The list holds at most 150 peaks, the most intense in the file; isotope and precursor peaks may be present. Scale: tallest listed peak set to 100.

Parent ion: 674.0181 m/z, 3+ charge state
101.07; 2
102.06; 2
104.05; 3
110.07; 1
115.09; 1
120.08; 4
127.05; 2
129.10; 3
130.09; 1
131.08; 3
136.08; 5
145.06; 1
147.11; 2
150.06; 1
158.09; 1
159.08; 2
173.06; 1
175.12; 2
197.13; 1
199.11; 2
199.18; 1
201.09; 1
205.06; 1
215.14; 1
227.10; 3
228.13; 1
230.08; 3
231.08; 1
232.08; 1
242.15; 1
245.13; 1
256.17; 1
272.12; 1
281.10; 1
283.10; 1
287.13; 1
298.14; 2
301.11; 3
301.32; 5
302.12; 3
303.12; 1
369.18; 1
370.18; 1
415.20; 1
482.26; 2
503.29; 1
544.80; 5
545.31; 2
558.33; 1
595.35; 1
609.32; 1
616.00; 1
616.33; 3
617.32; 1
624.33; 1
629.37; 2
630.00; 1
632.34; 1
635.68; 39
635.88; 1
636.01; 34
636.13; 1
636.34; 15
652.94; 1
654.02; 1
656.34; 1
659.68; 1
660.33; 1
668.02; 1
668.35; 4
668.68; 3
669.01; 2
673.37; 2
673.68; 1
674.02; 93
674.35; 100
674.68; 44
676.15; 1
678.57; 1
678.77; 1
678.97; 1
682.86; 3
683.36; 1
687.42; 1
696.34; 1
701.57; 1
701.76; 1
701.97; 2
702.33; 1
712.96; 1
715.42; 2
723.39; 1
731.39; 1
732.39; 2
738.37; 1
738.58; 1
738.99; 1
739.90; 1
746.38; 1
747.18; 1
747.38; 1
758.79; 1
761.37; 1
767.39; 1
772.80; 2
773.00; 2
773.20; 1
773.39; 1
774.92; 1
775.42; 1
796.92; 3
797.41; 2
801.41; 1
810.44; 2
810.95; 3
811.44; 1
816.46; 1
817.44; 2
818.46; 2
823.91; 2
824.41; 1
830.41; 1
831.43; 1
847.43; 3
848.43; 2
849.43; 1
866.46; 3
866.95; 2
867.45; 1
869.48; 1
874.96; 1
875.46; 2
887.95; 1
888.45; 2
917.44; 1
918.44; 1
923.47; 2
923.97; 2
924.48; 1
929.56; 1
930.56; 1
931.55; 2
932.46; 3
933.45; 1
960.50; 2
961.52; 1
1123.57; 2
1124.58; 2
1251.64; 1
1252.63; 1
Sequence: DGVREVFEMATRAALQAR [99%]
Precursor mass error: +0.2 ppm
Protein match: Transforming protein RhoA (Rhoa, Q9QUI0)
Location: 165-182
Precursor neutral mass: 2019.032 Da
Stretches of unproven order: M9-R12
Labelled peaks: 175.12 is y1, 558.33 is y5, 629.37 is y6, 544.80 is y10^2+, 609.32 is y11^2+, 682.86 is y12^2+, 732.39 is y13^2+, 796.92 is y14^2+, 874.96 is y15^2+, 635.68 is y17^3+, 173.06 is b2, 272.12 is b3, 656.34 is b6, 932.46 is b8, 696.34 is b12^2+, 767.39 is b14^2+, 823.91 is b15^2+, 887.95 is b16^2+, 923.47 is b17^2+, 158.09 is y1-NH3, 869.48 is y8-NH3, 723.39 is y13-H2O^2+, 866.46 is y15-NH3^2+, 145.06 is a2, 668.02 is prec-H2O^3+, 668.35 is prec-NH3^3+, 674.02 is prec^3+, 256.17 is int(AAL), 101.07 is Imm-Q, 102.06 is Imm-E, 104.05 is Imm-M, 120.08 is Imm-F, 545.31 is y10^2+ isotope, 636.01 is y17^3+ isotope, 636.34 is y17^3+ 2nd isotope, 668.68 is prec-NH3^3+ isotope, 669.01 is prec-NH3^3+ 2nd isotope, 674.35 is prec^3+ isotope, 674.68 is prec^3+ 2nd isotope, 683.36 is y12^2+ isotope, 797.41 is y14^2+ isotope, 824.41 is b15^2+ isotope, 875.46 is y15^2+ isotope, 888.45 is b16^2+ isotope, 923.97 is b17^2+ isotope, 924.48 is b17^2+ 2nd isotope

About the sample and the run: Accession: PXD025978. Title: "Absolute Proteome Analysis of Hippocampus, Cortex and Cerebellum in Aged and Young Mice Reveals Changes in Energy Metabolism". Species sampled: Mus musculus. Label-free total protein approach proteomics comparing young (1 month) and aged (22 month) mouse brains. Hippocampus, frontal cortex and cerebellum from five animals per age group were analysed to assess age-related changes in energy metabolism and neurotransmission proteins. Protease for the digest: trypsin. Acquisition details: instrument Q Exactive HF, fragmentation HCD.